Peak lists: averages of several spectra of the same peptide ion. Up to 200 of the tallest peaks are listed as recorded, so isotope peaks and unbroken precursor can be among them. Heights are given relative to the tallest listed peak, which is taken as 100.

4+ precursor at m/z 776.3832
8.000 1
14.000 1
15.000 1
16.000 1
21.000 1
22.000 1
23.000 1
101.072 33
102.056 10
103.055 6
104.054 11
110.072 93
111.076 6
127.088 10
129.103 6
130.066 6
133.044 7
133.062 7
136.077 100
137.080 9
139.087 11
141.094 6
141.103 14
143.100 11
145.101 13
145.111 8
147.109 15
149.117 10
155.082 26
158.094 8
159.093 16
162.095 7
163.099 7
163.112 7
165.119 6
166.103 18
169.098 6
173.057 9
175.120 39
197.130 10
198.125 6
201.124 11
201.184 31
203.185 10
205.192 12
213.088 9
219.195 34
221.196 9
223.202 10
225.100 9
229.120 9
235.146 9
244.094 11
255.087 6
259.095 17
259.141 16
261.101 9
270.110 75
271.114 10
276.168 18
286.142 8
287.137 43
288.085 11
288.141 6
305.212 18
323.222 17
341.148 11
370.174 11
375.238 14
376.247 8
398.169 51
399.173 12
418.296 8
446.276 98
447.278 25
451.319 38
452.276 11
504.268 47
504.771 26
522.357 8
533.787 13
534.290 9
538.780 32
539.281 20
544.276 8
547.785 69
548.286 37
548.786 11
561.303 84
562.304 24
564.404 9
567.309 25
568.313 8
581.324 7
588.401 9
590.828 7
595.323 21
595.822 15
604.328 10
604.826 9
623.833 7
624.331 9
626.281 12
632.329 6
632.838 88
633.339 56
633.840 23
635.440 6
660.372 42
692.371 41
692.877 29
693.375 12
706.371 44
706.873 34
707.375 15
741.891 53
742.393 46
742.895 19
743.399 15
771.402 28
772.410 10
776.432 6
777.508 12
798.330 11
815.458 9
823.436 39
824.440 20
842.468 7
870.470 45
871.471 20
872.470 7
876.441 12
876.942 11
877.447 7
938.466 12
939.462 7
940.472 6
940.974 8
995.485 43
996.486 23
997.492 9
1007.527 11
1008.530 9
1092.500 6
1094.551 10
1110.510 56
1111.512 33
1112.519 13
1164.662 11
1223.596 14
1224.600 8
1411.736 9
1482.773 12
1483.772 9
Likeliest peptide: [iTRAQ8plex]-FDGFVHSIGFAPGDQLDGDYVN[Deamidated]AVTR (confidence 99%)
Formula: C133[13C]7H204N35[15N]O44 | Matched intensity: 75% | Bond coverage: 22 of 25 | Taxon: Escherichia coli | Residues the ladder does not order: F1-D2, P12-D14
Interpreted peaks:
- 175.120: y1
- 276.168: y2
- 375.238: y3
- 446.276: y4
- 561.303: y5
- 660.372: y6
- 823.436: y7
- 938.466: y8
- 995.485: y9
- 1110.510: y10
- 1223.596: y11
- 567.309: b2
- 624.331: b3
- 771.402: b4
- 870.470: b5
- 1007.527: b6
- 504.268: b6^2
- 1094.551: b7
- 547.785: b7^2
- 604.328: b8^2
- 632.838: b9^2
- 1411.736: b10
- 706.371: b10^2
- 1482.773: b11
- 741.891: b11^2
- 876.441: b14^2
- 158.094: y1-NH3
- 259.141: y2-NH3
- 544.276: y5-NH3
- 1092.500: y10-H2O
- 538.780: b7-H2O^2
- 595.323: b8-H2O^2
- 623.833: b9-H2O^2
- 743.399: a4
- 842.468: a5
- 127.088: internal PG-CO
- 141.103: internal AP-CO
- 155.082: internal PG
- 169.098: internal AP
- 173.057: internal DG
- 201.124: internal SI
- 225.100: internal HS
- 229.120: internal LD
- 244.094: internal DQ
- 270.110: internal PGD
- 286.142: internal LDG
- 288.085: internal DGD
- 341.148: internal APGD
- 398.169: internal PGDQ
- 626.281: internal PGDQLD
- 101.072: Q immonium
- 110.072: H immonium
- 136.077: Y immonium
- 305.212: tag ion
- 111.076: H immonium M+1
- 137.080: Y immonium M+1
- 271.114: internal PGD M+1
- 376.247: y3 M+1
- 399.173: internal PGDQ M+1
- 447.278: y4 M+1
- 504.771: b6^2 M+1
- 539.281: b7-H2O^2 M+1
- 548.286: b7^2 M+1
- 548.786: b7^2 M+2
- 562.304: y5 M+1
- 568.313: b2 M+1
- 595.822: b8-H2O^2 M+1
- 604.826: b8^2 M+1
- 633.339: b9^2 M+1
- 633.840: b9^2 M+2
- 706.873: b10^2 M+1
- 707.375: b10^2 M+2
- 742.393: b11^2 M+1
- 742.895: b11^2 M+2
- 772.410: b4 M+1
- 824.440: y7 M+1
- 871.471: b5 M+1
- 872.470: b5 M+2
- 876.942: b14^2 M+1
- 877.447: b14^2 M+2
- 939.462: y8 M+1
- 940.472: y8 M+2
- 996.486: y9 M+1
- 997.492: y9 M+2
- 1008.530: b6 M+1
- 1111.512: y10 M+1
- 1112.519: y10 M+2
- 1224.600: y11 M+1
- 1483.772: b11 M+1

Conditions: The biological material was derived from Escherichia coli. Fragmentation: HCD.